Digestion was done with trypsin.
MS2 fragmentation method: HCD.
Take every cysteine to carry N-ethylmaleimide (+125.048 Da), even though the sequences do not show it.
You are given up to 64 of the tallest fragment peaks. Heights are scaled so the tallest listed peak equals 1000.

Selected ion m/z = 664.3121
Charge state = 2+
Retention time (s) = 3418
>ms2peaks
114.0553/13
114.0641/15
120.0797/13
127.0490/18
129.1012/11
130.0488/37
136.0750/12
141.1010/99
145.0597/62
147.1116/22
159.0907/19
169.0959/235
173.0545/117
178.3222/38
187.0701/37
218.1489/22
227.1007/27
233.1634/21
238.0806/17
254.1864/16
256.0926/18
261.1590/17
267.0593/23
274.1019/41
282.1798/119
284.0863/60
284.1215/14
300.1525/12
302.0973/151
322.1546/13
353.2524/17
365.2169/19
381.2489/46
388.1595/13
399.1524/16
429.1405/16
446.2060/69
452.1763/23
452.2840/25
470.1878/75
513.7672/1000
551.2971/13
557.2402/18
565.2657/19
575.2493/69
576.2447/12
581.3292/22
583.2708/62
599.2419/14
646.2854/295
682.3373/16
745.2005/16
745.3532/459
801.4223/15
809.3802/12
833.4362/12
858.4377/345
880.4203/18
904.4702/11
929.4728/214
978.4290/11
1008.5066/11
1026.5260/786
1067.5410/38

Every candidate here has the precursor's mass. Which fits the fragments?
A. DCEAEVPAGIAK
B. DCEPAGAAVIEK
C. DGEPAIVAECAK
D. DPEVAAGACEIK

It is C, DGEPAIVAECAK.

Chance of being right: 0.99
Peak labels:
147.1116: y1
218.1489: y2
446.2060: y3
575.2493: y4
646.2854: y5
745.3532: y6
858.4377: y7
929.4728: y8
1026.5260: y9
513.7672: y9++
173.0545: b2
302.0973: b3
399.1524: b4
470.1878: b5
583.2708: b6
682.3373: b7
129.1012: y1-H2O
557.2402: y4-H2O
1008.5066: y9-H2O
284.0863: b3-H2O
452.1763: b5-H2O
565.2657: b6-H2O
145.0597: a2
274.1019: a3
141.1010: int(PA-CO)
169.0959: int(PA)
187.0701: int(GE)
227.1007: int(EP)
282.1798: int(PAI)
284.1215: int(GEP)
300.1525: int(VAE)
381.2489: int(PAIV)
429.1405: int(AEC)
452.2840: int(PAIVA)
581.3292: int(PAIVAE)